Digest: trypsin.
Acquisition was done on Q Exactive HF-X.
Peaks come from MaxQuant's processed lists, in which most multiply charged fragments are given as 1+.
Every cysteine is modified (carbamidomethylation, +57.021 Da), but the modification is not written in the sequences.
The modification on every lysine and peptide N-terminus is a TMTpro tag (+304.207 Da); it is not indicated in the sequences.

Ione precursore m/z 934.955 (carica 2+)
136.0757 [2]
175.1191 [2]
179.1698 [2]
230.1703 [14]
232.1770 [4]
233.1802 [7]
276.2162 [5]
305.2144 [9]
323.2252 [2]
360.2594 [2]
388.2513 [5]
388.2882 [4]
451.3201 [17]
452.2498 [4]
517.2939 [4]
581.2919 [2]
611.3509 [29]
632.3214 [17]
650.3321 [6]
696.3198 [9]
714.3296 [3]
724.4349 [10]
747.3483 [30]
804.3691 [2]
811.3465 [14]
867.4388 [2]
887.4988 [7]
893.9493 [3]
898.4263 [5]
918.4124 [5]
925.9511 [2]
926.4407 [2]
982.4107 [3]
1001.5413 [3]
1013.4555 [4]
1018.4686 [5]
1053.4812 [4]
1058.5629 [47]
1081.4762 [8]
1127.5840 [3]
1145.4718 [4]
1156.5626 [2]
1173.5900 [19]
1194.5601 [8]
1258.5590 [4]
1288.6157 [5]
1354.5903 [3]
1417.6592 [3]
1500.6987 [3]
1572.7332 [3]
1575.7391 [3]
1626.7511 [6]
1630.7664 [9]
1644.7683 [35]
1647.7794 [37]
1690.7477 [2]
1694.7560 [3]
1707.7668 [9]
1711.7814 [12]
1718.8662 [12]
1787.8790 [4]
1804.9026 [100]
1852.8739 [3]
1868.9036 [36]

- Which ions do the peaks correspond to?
    136.0757 immonium Y
  305.2144 intact tag
  451.3201 y1
  452.2498 b1
  517.2939 b2-CH4SO
  581.2919 b2
  611.3509 y2
  632.3214 b3-CH4SO
  696.3198 b3
  724.4349 y3
  747.3483 b4-CH4SO
  804.3691 b5-CH4SO
  811.3465 b4
  887.4988 y4
  918.4124 b6-CH4SO
  925.9511 precursor-H2O++
  926.4407 precursor-NH3++
  982.4107 b6
  1001.5413 y5
  1058.5629 y6
  1081.4762 b7-CH4SO
  1145.4718 b7
  1156.5626 y7-NH3
  1173.5900 y7
  1194.5601 b8-CH4SO
  1258.5590 b8
  1288.6157 y8
  1354.5903 b9-CH4SO
  1417.6592 y9
  1868.9036 precursor

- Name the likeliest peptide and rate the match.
  M(+15.99)EDN(+0.98)GNYICK
Certainty: 99%
Other candidates: none

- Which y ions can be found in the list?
  y1, y2, y3, y4, y5, y6, y7, y8 and y9.

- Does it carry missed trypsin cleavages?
  No site was missed.

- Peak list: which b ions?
  b1, b2, b3, b4, b6, b7 and b8.